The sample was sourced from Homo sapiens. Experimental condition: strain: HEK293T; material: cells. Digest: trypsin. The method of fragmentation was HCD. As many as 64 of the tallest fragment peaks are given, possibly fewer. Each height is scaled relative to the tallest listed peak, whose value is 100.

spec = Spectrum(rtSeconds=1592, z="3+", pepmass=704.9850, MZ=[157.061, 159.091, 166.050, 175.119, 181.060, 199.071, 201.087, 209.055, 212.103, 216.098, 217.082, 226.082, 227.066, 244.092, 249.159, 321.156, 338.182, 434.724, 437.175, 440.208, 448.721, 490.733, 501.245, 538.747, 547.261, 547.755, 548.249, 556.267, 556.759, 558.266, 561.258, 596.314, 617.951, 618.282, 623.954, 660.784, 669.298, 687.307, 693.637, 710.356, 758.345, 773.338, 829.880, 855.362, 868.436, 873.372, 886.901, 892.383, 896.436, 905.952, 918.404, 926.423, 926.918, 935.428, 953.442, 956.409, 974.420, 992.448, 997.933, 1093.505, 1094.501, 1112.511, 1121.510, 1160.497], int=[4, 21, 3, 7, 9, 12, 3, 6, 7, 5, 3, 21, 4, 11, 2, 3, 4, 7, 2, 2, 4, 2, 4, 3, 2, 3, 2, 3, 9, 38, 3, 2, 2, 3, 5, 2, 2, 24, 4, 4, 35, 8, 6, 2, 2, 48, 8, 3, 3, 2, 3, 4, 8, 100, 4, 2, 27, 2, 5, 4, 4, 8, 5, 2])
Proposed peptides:
* ENPNLRDNWTDAEGYYR - near certain, 99%
Modified residues: none | Molecular formula: C91H129N27O32 | Calculated mass: 2111.9297 Da | Precursor mass error: +1.6 ppm | Matched intensity: 81% | Organism: Homo sapiens | Measured neutral mass: 2111.933 Da
Ion assignments: 159.09 [immonium W], 175.12 [y1], 199.07 [int. TD-H2O], 201.09 [int. AE], 212.10 [int. NP], 216.10 [a2], 217.08 [int. TD], 226.08 [b2-H2O], 227.07 [b2-NH3], 244.09 [b2], 321.16 [y2-NH3], 338.18 [y2], 437.18 [b4-H2O], 501.25 [y3], 558.27 [y4], 561.26 [b9-H2O²⁺], 596.31 [int. PNLRD], 623.95 [y15³⁺], 669.30 [y5-H2O], 687.31 [y5], 710.36 [int. PNLRDN], 758.35 [y6], 773.34 [y12²⁺], 829.88 [y13²⁺], 855.36 [y7-H2O], 873.37 [y7], 886.90 [y14²⁺], 926.42 [y15-H2O²⁺], 926.92 [y15-NH3²⁺], 935.43 [y15²⁺], 953.44 [b8], 956.41 [y8-H2O], 974.42 [y8], 992.45 [y16²⁺], 1121.51 [b9-H2O], 1160.50 [y9]